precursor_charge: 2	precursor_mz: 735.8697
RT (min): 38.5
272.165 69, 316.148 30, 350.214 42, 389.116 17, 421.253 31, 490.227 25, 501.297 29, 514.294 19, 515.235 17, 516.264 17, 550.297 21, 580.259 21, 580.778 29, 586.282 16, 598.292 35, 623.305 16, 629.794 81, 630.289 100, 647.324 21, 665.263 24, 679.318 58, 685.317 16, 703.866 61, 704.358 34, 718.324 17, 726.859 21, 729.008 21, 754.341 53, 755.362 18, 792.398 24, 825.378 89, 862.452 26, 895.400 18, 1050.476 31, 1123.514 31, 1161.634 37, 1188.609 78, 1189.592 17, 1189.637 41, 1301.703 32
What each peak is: y5 (679.318); y6 +L (792.398); y8 +EE (1050.476); y10^2+ +HA (629.794); b3 +IVH (350.214); b4 +A (421.253); b5 +E (550.297); precursor-64^2+ (703.866); precursor-18^2+ (726.859)
Matches:
- IVHAEELAQM[+15.9949]WK 0.90
- IVHAEELAQMW[+15.9949]K 0.10
PTMs: oxidation on M10
Precursor mass error: -6.0 ppm
Explained intensity: 27%
Bonds covered: 6 of 11
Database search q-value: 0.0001

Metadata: The sample: organism: Macaca fascicularis; material: sperm. Enzyme: trypsin. Spectra were acquired on timsTOF Pro.